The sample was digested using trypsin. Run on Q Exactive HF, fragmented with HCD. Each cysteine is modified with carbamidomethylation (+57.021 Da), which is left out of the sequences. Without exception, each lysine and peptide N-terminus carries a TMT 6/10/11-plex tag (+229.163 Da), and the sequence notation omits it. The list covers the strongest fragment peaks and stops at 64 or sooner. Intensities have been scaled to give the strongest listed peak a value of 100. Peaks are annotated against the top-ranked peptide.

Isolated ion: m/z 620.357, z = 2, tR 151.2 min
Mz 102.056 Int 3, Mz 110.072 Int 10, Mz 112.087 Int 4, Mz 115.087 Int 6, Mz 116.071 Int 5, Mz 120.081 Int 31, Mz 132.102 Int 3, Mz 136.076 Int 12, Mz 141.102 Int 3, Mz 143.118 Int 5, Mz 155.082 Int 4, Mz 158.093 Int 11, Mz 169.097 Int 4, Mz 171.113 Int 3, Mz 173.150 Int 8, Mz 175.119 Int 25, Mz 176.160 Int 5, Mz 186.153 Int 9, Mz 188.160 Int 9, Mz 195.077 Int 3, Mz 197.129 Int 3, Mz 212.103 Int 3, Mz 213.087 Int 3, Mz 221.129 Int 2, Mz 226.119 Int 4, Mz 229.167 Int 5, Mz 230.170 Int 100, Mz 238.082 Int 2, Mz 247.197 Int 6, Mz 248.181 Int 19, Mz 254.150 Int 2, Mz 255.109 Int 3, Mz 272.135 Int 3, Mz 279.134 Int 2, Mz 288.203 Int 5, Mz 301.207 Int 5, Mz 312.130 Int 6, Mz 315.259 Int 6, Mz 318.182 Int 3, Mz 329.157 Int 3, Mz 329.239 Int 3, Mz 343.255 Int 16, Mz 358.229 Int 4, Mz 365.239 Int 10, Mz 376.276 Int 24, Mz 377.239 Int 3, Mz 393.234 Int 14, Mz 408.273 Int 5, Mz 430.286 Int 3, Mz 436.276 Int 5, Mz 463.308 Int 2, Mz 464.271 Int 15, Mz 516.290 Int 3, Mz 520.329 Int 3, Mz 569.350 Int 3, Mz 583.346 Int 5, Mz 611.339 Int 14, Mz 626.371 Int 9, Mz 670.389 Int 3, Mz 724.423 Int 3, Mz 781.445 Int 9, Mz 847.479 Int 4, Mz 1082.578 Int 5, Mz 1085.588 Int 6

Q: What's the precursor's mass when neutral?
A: The value is 1238.699 Da, the product of (m/z − 1.00728) and 2.

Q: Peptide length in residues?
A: A total of 9 residues.

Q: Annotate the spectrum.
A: 175.119 -> y1; 516.290 -> y5; 847.479 -> y8; 393.234 -> b1; 464.271 -> b2; 611.339 -> b3; 724.423 -> b4; 781.445 -> b5; 158.093 -> y1-NH3; 272.135 -> y2-NH3; 329.157 -> y3-NH3; 365.239 -> a1; 436.276 -> a2; 583.346 -> a3; 318.182 -> int(FLG); 112.087 -> R-NH3 immonium; 120.081 -> F immonium; 136.076 -> Y immonium; 230.170 -> intact tag

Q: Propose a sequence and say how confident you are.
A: YAFLGLGNR
Probability correct: 99%

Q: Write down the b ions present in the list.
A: b1, b2, b3, b4 and b5.

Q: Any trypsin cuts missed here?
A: Count: 0.

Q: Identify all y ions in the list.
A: y1, y5 and y8.

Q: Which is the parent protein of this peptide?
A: Plastocyanin-like domain-containing protein (EMIHUDRAFT_466723, R1FIY6), residues 439 to 447 (shared; other genes: 1).